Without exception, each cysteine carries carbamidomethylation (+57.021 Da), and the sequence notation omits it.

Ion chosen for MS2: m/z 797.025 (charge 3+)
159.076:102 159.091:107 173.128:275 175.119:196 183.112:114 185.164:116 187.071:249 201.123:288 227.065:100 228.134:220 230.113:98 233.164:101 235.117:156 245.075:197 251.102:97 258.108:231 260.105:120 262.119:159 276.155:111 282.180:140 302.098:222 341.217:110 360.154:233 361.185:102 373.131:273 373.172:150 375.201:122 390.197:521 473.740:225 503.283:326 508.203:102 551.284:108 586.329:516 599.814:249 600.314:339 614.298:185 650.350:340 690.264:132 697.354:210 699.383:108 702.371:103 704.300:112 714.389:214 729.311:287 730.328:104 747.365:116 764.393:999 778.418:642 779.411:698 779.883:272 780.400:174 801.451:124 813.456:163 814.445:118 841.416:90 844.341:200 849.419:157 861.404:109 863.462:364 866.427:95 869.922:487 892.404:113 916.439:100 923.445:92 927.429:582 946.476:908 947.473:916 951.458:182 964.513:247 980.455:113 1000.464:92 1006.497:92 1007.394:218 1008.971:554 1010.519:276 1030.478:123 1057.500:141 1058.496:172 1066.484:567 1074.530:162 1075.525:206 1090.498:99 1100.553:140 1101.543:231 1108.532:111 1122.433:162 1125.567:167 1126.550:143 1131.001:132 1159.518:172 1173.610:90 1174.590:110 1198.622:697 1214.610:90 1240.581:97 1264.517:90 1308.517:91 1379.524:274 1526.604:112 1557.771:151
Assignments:
* 276.155 = y2
* 390.197 = y3
* 503.283 = y4
* 650.350 = y5
* 764.393 = y6
* 863.462 = y7
* 1010.519 = y8
* 1125.567 = y9
* 1240.581 = y10
* 841.416 = y14^2+
* 869.922 = y15^2+
* 927.429 = y16^2+
* 1008.971 = y17^2+
* 1066.484 = y18^2+
* 1131.001 = y19^2+
* 1159.518 = y20^2+
* 258.108 = b3
* 373.131 = b4
* 1264.517 = b12
* 1379.524 = b13
* 690.264 = b13^2+
* 1526.604 = b14
* 373.172 = y3-NH3
* 747.365 = y6-NH3
* 1108.532 = y9-NH3
* 861.404 = y15-NH3^2+
* 1000.464 = y17-NH3^2+
* 230.113 = a3
* 302.098 = internal GED
* 361.185 = internal FVN
* 375.201 = internal NFI
Best hit: AGEDYDGGRDLDDFVNFINEK
How sure: 0.99
Monoisotopic mass: 2388.0506 Da
Explained intensity: 36%
Cleavages seen: 16 of 20
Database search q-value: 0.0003
Protein: protein disulfide-isomerase (LOC104210357, A0A1U7UN03)
Neutral mass: 2388.053 Da

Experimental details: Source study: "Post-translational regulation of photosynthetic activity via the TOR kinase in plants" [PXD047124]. The sample derives from Nicotiana benthamiana. Enzyme: trypsin. Data were collected with HCD fragmentation on Q Exactive.